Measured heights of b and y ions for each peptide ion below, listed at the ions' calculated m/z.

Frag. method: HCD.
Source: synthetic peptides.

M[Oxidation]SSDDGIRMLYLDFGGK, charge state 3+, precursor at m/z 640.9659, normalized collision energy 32
408.224 = 100 <y4>
685.368 = 70 <y12(2+)>
843.911 = 60 <y15(2+)>
800.395 = 52 <y14(2+)>
261.156 = 51 <y3>
742.882 = 47 <y13(2+)>
887.427 = 42 <y16(2+)>
523.251 = 35 <y5>
799.398 = 32 <y7>
636.335 = 29 <y6>
235.075 = 27 <b2>
204.134 = 25 <y2>
147.113 = 20 <y1>
600.316 = 13 <y10(2+)>
912.483 = 6 <y8>
656.858 = 4 <y11(2+)>
439.687 = 3 <b8(2+)>
400.203 = 3 <y7(2+)>
1043.523 = 3 <y9>
318.671 = 3 <y6(2+)>
505.208 = 2 <b9(2+)>
322.107 = 1 <b3>
437.134 = 1 <b4>
552.161 = 1 <b5>
561.750 = 1 <b10(2+)>
1122.492 = 1 <b10>

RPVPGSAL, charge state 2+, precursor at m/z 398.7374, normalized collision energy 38
132.102 = 100 <y1>
594.336 = 71 <b6>
353.230 = 65 <b3>
507.304 = 40 <b5>
254.161 = 30 <b2>
665.373 = 22 <b7>
203.139 = 20 <y2>
444.245 = 4 <y5>
450.282 = 3 <b4>
225.645 = 1 <b4(2+)>
297.672 = 1 <b6(2+)>

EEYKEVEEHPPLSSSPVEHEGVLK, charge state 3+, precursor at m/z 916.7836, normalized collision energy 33
788.422 = 100 <y15(2+)>
259.092 = 34 <b2>
1173.506 = 32 <b9>
147.113 = 21 <y1>
682.388 = 20 <y6>
1268.648 = 19 <y12>
587.257 = 19 <b9(2+)>
1007.552 = 17 <y9>
1575.838 = 15 <y15>
260.197 = 14 <y2>
1094.584 = 14 <y10>
416.287 = 13 <y4>
1478.785 = 12 <y14>
739.896 = 11 <y14(2+)>
1245.629 = 11 <y22(2+)>
969.460 = 11 <b17(2+)>
778.362 = 10 <b6>
545.329 = 9 <y5>

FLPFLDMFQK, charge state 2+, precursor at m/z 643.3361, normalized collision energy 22
513.260 = 100 <y8(2+)>
1025.512 = 19 <y8>
261.160 = 10 <b2>
781.391 = 3 <y6>
668.307 = 2 <y5>
928.460 = 1 <y7>
569.802 = 1 <y9(2+)>
358.213 = 1 <b3>
553.280 = 1 <y4>
147.113 = 1 <y1>
618.365 = 1 <b5>
422.240 = 1 <y3>
505.281 = 1 <b4>
275.171 = 1 <y2>
1139.559 = 1 <b9>
864.432 = 1 <b7>
1011.501 = 1 <b8>
464.733 = 1 <y7(2+)>
733.392 = 1 <b6>
1138.597 = 1 <y9>

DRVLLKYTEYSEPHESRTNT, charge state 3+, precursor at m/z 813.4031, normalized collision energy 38
941.444 = 100 <y8>
597.372 = 68 <b5>
422.699 = 63 <y7(2+)>
707.332 = 55 <y6>
578.289 = 49 <y5>
471.225 = 45 <y8(2+)>
725.467 = 39 <b6>
844.391 = 34 <y7>
484.288 = 32 <b4>
1157.518 = 20 <y10>
272.135 = 13 <b2>
1070.486 = 12 <y9>
444.769 = 9 <b7(2+)>
1118.620 = 9 <b9>
888.530 = 8 <b7>
491.257 = 8 <y4>
371.204 = 8 <b3>
1320.582 = 7 <y11>
559.814 = 6 <b9(2+)>
495.293 = 5 <b8(2+)>
120.066 = 4 <y1>
749.383 = 4 <b12(2+)>
1497.758 = 3 <b12>
660.794 = 3 <y11(2+)>
1281.684 = 2 <b10>

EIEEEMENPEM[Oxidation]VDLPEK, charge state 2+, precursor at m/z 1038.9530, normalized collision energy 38
373.208 = 100 <y3>
486.292 = 38 <y4>
243.134 = 22 <b2>
1073.518 = 20 <y9>
601.319 = 17 <y5>
372.177 = 15 <b3>
276.155 = 14 <y2>
147.113 = 13 <y1>
700.388 = 9 <y6>
630.262 = 9 <b5>
501.219 = 7 <b4>
1187.561 = 6 <y10>
847.423 = 5 <y7>
1316.604 = 2 <y11>
761.302 = 2 <b6>
976.466 = 2 <y8>
537.263 = 2 <y9(2+)>
1447.644 = 2 <y12>